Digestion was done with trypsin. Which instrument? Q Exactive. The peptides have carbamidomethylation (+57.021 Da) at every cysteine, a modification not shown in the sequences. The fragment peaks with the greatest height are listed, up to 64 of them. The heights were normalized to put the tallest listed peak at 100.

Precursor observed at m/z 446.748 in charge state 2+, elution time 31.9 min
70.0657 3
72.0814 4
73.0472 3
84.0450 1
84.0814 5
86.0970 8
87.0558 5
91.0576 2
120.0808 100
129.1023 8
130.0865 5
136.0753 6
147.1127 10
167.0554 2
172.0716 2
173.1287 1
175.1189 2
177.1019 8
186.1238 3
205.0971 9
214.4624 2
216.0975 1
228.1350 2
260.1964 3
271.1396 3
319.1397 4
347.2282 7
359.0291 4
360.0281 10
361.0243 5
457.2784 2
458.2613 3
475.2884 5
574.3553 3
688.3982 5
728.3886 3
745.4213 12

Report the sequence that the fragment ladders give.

The precursor ion at m/z 446.748 carries charge 2+, so its neutral mass is 891.481 Da.

In the y series, reading runs from the C-terminus and begins at water plus a proton (19.018):
y1 147.1127: +128.0949 = K
y2 260.1964: +113.0837 = L/I
y3 347.2282: +87.0318 = S
y4 475.2884: +128.0602 = Q
y5 574.3553: +99.0669 = V
y6 688.3982: +114.0429 = N
y7 745.4213: +57.0231 = G
MH+ - last y ion: 147.07 = F

b ladder as read from the N-terminus, with a proton (1.007) as the base:
b2 205.0971: +204.0898 = perhaps F + G (order unknown)
b3 319.1397: +114.0426 = N

The peptide in the match is FGNVQSIK, at 891.481 Da by calculation. The ladders do not distinguish L from I.

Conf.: 99%
Ions assigned: 72.08 -> V immonium, 84.05 -> Q-17 immonium, 84.08 -> K-17 immonium, 86.10 -> L/I immonium, 87.06 -> N immonium, 120.08 -> F immonium, 129.10 -> y1-18, 130.09 -> y1-17, 147.11 -> y1, 172.07 -> internal-GN, 177.10 -> a2, 205.10 -> b2, 216.10 -> internal-QS, 228.14 -> internal-VQ, 260.20 -> y2, 271.14 -> internal-GNV, 319.14 -> b3, 347.23 -> y3, 457.28 -> y4-18, 458.26 -> y4-17, 475.29 -> y4, 574.36 -> y5, 688.40 -> y6, 728.39 -> y7-17, 745.42 -> y7